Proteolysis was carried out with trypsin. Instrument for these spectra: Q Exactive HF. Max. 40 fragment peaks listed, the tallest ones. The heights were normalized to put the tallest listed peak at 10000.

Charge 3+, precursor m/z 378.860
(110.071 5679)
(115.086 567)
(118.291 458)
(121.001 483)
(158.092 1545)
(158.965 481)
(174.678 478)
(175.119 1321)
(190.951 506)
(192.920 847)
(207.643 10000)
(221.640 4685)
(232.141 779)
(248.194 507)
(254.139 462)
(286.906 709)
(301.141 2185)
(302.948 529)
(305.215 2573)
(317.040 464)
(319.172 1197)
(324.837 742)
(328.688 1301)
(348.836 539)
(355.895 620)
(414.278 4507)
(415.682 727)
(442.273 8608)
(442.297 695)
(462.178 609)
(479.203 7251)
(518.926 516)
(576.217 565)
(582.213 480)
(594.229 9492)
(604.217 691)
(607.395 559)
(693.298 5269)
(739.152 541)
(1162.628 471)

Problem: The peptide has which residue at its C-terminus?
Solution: R = arginine.

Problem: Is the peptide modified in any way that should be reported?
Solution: Yes. Modification list: a TMTpro tag on the N-terminus and carbamidomethylation on C4.

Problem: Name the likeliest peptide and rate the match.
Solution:
1) [TMTpro]-HVDC[Carbamidomethyl]SGR: near certain

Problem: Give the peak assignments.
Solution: 594.229 y5+ | 442.273 b1+ | 479.203 y4+ | 110.071 Imm-H | 693.298 y6+ | 221.640 b1++ | 414.278 a1+ | 305.215 cleaved tag | 158.092 y1-NH3+ | 175.119 y1+ | 328.688 b3++ | 319.172 y3+ | 232.141 y2+ | 462.178 y4-NH3+ | 576.217 y5-H2O+

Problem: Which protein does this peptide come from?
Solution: Oligodendrocyte-myelin glycoprotein (Omg, F7EYB9), residues 41 to 47 (shared; other genes: 1).

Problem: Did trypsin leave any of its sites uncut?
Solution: None present.